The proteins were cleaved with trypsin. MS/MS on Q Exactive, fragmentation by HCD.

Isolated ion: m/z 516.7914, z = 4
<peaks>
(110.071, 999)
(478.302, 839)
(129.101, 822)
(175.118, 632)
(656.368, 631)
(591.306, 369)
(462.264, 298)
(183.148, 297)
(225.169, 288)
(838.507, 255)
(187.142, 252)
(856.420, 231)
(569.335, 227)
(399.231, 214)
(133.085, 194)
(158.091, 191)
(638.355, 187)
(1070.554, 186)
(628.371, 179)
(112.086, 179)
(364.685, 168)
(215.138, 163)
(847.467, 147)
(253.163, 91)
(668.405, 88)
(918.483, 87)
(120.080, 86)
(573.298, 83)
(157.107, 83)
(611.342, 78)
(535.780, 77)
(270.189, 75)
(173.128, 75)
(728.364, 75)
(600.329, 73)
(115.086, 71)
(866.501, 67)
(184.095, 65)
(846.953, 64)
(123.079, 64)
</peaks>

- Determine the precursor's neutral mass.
  2063.136 Da [(m/z − 1.00728) × 4].

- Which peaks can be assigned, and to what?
  imm(H): 110.071
imm(R-NH3): 112.086
y1-H2O: 157.107
y1-NH3: 158.091
y1: 175.118
int TL-CO: 187.142
int TL: 215.138
b2-NH3: 253.163
b2: 270.189
y6++: 364.685
b3: 399.231
y4: 462.264
y10++: 535.780
b5: 569.335
y5-H2O: 573.298
y5: 591.306
a6: 628.371
b6-H2O: 638.355
b6: 656.368
y6: 728.364
a8: 838.507
y8: 856.420
b8: 866.501
y10: 1070.554

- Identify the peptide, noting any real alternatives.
  RIELGSPIKTLGAHETSVR
Confidence: 0.99

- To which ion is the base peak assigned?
  m/z: 110.071 | Ion: imm(H) | Description: the immonium ion of histidine

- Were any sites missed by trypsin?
  2: after R1 and K9.